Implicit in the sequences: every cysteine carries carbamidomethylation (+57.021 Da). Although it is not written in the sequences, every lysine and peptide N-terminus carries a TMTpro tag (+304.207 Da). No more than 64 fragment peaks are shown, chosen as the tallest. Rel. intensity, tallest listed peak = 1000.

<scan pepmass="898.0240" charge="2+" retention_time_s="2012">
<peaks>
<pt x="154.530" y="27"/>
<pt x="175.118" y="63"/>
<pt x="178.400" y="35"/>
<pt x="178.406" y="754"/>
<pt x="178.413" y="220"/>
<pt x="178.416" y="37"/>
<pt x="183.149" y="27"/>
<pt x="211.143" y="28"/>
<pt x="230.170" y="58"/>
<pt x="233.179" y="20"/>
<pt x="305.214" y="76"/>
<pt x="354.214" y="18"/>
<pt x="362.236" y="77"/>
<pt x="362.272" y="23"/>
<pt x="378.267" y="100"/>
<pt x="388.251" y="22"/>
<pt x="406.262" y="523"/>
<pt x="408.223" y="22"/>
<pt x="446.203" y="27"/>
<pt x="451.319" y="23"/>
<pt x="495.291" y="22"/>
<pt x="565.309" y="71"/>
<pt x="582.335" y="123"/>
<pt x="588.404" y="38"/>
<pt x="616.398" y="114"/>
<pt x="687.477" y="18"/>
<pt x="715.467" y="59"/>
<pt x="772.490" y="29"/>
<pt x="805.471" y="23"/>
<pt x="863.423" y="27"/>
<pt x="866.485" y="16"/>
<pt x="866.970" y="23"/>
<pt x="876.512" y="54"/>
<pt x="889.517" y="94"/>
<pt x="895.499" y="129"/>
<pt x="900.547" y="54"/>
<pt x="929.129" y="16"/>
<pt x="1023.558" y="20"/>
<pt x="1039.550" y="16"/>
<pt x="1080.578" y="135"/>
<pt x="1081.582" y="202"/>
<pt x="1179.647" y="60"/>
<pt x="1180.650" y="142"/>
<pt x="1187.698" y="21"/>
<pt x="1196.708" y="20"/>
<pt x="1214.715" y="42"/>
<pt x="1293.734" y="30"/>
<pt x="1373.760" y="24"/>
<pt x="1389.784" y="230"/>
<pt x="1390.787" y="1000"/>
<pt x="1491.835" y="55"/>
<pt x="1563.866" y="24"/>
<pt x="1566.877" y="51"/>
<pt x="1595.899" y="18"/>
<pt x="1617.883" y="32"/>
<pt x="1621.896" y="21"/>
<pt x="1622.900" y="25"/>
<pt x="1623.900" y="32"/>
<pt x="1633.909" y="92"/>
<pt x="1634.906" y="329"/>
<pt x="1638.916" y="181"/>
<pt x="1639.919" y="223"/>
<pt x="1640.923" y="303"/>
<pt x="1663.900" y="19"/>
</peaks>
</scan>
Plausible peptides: {"TPIVGQP(ox)SIPGGPVR": "fair"}
Marked peaks: y1 175.118 | whole tag 305.214 | y3-NH3 354.214 | a1 378.267 | b1 406.262 | internal PGGPV 408.223 | internal PIVGQ 495.291 | y6-NH3 565.309 | y6 582.335 | a3 588.404 | b3 616.398 | b4 715.467 | b5 772.490 | prec-NH3++ 889.517 | y9 895.499 | b6 900.547 | y10 1023.558 | y11 1080.578 | y12 1179.647 | b10-NH3 1293.734 | y14 1389.784

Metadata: Source organism: Homo sapiens. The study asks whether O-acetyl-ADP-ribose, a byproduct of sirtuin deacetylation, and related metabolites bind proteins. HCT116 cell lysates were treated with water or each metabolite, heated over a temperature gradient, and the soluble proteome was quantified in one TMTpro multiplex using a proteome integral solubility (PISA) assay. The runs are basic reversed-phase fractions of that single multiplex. The sample: strain: HCT116; material: cell lysate; extract: soluble fraction after 48-58 °C heat gradient; multiplexed treatments: water control, O-acetyl-ADP-ribose, ADP-ribose, nicotinamide, NAD, AMP (1 mM each). Proteins were subjected to digestion with trypsin. The instrument was Orbitrap Fusion Lumos, and the fragmentation method was HCD.